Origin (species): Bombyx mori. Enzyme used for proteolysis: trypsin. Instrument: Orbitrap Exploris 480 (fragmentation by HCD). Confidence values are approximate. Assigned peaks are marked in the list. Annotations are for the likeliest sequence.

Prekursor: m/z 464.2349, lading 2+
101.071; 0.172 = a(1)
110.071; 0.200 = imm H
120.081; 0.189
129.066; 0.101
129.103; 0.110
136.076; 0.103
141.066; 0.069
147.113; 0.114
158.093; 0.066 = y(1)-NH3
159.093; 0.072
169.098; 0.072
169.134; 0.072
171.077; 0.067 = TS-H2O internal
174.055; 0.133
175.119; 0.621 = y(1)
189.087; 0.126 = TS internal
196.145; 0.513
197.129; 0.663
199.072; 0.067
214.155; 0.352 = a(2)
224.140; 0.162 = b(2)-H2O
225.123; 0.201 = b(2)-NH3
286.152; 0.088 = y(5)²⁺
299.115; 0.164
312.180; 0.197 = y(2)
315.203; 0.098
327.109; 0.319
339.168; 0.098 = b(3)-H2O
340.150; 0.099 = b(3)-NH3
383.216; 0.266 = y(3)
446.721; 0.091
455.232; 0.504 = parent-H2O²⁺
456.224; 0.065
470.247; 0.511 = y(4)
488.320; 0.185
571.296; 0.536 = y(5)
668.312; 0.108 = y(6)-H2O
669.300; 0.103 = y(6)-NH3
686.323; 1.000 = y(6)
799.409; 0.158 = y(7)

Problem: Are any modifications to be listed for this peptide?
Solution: No, there is none to report.

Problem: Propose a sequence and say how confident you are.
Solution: QLDTSAHR (almost certain, 99%)

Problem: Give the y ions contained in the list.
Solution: y1, y2, y3, y4, y5, y6 and y7.

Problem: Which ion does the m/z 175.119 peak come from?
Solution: It is y(1) at m/z 175.119: the last residue (R), charge 1+.

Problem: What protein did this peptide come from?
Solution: Vitellogenin (VG, Q27309), residues 148 to 155 (other genes whose proteins hold it: 1).